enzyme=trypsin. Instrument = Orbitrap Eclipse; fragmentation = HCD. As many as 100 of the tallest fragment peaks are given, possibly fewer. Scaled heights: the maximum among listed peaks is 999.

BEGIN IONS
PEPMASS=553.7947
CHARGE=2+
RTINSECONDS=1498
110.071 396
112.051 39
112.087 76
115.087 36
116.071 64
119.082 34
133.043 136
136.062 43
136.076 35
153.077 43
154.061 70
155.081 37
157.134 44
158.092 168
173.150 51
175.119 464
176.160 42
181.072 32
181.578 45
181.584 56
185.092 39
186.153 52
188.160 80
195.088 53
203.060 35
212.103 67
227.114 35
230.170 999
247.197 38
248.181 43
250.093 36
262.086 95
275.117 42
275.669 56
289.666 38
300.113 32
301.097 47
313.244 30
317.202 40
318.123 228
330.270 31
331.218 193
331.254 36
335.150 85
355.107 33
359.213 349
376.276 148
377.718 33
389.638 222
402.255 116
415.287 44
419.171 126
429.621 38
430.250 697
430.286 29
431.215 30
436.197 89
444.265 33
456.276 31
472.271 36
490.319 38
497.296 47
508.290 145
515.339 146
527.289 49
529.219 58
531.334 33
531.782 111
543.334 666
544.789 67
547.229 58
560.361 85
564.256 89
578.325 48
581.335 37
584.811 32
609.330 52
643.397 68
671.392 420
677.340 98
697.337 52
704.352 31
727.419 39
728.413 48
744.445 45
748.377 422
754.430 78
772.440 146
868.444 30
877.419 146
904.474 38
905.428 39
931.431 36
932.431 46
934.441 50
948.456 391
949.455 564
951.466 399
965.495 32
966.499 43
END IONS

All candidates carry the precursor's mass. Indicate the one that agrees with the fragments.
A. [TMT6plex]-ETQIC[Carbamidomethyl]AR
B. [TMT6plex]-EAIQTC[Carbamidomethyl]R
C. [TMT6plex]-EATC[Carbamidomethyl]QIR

The peptide is [TMT6plex]-EAIQTC[Carbamidomethyl]R (B).

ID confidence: 0.99
Peaks accounted for:
112.087 → immonium R-17
133.043 → immonium C(cam)
158.092 → y1-17
175.119 → y1
230.170 → cleaved tag
262.086 → internal TC[Carbamidomethyl]
318.123 → y2-17
331.218 → a1
335.150 → y2
359.213 → b1
402.255 → a2
419.171 → y3-17
430.250 → b2
436.197 → y3
515.339 → a3
543.334 → b3
544.789 → p-18^2
547.229 → y4-17
564.256 → y4
643.397 → a4
671.392 → b4
677.340 → y5
744.445 → a5
748.377 → y6
754.430 → b5-18
772.440 → b5